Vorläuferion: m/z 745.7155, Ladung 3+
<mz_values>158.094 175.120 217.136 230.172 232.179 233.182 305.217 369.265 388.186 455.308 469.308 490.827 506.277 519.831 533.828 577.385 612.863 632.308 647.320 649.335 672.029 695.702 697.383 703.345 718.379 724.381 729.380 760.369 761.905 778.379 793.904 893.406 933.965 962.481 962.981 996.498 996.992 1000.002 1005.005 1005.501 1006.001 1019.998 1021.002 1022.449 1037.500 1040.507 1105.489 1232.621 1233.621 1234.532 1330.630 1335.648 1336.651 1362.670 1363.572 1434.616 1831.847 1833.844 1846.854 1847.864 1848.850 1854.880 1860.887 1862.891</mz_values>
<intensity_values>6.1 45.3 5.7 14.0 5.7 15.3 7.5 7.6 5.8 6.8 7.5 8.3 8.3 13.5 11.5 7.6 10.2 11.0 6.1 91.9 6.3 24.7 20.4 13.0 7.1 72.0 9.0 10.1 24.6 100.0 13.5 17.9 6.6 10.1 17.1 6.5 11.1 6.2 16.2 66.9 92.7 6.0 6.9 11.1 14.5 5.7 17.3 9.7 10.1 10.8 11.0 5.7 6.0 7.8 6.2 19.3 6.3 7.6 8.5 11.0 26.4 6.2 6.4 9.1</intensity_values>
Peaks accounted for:
| m/z | ion |
|---|---|
| 158.094 | y1-NH3 |
| 175.120 | y1 |
| 305.217 | tag ion |
| 369.265 | b1++ |
| 388.186 | y3-NH3 |
| 469.308 | b3++ |
| 533.828 | b4++ |
| 632.308 | y5-NH3 |
| 649.335 | y5 |
| 724.381 | prec-CH4SO+++ |
| 729.380 | b7++ |
| 760.369 | y6-H2O |
| 778.379 | y6 |
| 793.904 | b8++ |
| 893.406 | y7 |
| 1022.449 | y8 |
| 1105.489 | y9-CH4SO |
| 1234.532 | y10-CH4SO |
| 1363.572 | y11-CH4SO |
| 1434.616 | y12-CH4SO |
Possible peptides:
* (tmtpro)-K(tmtpro)AEEM(ox)EDEPFTER (99%)
Precursor error: +10.0 ppm; Matched intensity: 45%; Cleavages seen: 8 of 12; From protein: Thyroid hormone receptor-associated protein 3 (Thrap3, Q569Z6); Residues: 481-493; Residues whose order the peaks leave open: A2-E3, P9-E12

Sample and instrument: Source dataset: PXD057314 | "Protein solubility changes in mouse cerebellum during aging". Sample source (organism): Mus musculus. Experimental condition: run type: fraction series; material: cerebellum; fraction: 42. Proteins were subjected to digestion with trypsin. MS instrument: Orbitrap Exploris 480 | fragmentation: HCD.